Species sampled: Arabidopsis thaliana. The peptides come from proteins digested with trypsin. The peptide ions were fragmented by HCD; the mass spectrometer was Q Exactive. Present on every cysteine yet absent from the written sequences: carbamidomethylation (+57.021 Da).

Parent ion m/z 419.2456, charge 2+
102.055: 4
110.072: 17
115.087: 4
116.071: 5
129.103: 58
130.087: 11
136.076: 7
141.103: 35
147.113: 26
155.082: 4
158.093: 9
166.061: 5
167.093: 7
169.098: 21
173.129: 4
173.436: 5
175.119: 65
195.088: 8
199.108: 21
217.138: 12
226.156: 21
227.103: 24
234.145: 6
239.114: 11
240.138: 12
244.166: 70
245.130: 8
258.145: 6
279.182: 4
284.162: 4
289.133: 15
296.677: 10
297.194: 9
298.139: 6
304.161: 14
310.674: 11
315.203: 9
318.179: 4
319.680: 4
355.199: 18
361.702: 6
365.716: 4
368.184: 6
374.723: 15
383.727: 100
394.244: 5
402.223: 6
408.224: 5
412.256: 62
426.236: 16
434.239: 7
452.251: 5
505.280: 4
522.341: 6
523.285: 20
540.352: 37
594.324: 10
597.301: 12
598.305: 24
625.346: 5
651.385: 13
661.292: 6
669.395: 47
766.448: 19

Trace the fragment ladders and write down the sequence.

Charge 2+ and m/z 419.2456 put the neutral mass of the precursor at 836.477 Da.

The y series goes from the C-terminus, and its starting value is water plus a proton (19.018):
y1 147.113: +128.095 = K
y2 244.166: +97.053 = P
y3 315.203: +71.037 = A
y4 412.256: +97.053 = P
y5 540.352: +128.096 = K
y6 669.395: +129.043 = E
y7 766.448: +97.053 = P
Spacing between the final y ion and MH+: 71.04 = A

The b ladder begins at 1.007 (a proton) and is read from the N-terminus:
b2 169.098: +168.091 = maybe A + P; order not shown
b3 298.139: +129.041 = E
b4 426.236: +128.097 = K
b5 523.285: +97.049 = P
b6 594.324: +71.039 = A
Whole peptide (MH+, less water) minus the last b ion: 225.15 = maybe K + P; order not shown

The peptide assignment is APEKPAPK, for which the calculated mass is 836.476 Da.

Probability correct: 99%
Annotation: 102.06 Imm-E | 129.10 y1-H2O+ | 130.09 y1-NH3+ | 141.10 a2+ | 147.11 y1+ | 169.10 b2+ | 199.11 internal PE-CO | 226.16 y2-H2O+ | 227.10 internal PE | 244.17 y2+ | 258.15 internal EK | 297.19 y3-H2O+ | 298.14 b3+ | 315.20 y3+ | 355.20 internal PEK | 374.72 y7-H2O++ | 383.73 y7++ | 394.24 y4-H2O+ | 408.22 b4-H2O+ | 412.26 y4+ | 426.24 b4+ | 452.25 internal PEKP | 505.28 b5-H2O+ | 523.29 b5+ | 540.35 y5+ | 594.32 b6+ | 651.39 y6-H2O+ | 669.40 y6+ | 766.45 y7+